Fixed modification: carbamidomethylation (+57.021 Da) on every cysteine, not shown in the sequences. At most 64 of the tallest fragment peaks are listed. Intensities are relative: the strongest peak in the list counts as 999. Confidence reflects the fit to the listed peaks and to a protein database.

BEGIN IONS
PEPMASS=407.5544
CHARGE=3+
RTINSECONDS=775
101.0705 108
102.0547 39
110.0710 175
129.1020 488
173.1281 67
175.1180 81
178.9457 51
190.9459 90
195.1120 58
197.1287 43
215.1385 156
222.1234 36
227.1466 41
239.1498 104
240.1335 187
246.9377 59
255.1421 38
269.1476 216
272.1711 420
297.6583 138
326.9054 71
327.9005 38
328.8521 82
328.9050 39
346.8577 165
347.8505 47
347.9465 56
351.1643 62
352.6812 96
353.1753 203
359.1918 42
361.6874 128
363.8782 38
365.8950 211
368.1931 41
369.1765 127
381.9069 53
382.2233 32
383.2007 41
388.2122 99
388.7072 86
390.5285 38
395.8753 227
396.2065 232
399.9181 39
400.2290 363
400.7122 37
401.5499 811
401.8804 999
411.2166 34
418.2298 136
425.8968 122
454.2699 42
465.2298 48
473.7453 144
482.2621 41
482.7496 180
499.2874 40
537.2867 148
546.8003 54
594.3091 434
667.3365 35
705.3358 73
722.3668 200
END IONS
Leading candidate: QKEIQGHQPR
Confidence in the match: almost certain, 99%
Molecular formula: C51H85N19O16
Theoretical neutral mass: 1219.6422 Da
Precursor mass error: -0.7 ppm
Cleavages seen: 9 of 9
Organism: Homo sapiens
Measured neutral mass: 1219.641 Da
Assignments: 401.8804 -> precursor-NH3^3+, 401.5499 -> precursor-H2O^3+, 594.3091 -> y(5), 272.1711 -> y(2), 400.2290 -> y(3), 269.1476 -> y(4)^2+, 353.1753 -> y(6)-NH3^2+, 722.3668 -> y(6), 240.1335 -> b(2)-NH3, 482.7496 -> y(8)^2+, 110.0710 -> imm(H), 537.2867 -> y(4), 473.7453 -> y(8)-H2O^2+, 297.6583 -> y(5)^2+, 418.2298 -> y(7)^2+, 361.6874 -> y(6)^2+, 369.1765 -> b(3)-NH3, 101.0705 -> a(1), 239.1498 -> b(2)-H2O, 175.1180 -> y(1), 705.3358 -> y(6)-NH3, 546.8003 -> y(9)^2+, 368.1931 -> b(3)-H2O, 482.2621 -> b(4)-NH3, 383.2007 -> y(3)-NH3, 499.2874 -> b(4), 102.0547 -> imm(E), 255.1421 -> y(2)-NH3, 667.3365 -> b(6)-NH3, 411.2166 -> b(7)^2+

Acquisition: This sample is of Homo sapiens origin. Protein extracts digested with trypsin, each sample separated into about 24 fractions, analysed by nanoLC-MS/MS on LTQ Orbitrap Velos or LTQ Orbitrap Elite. Fragmentation method: HCD.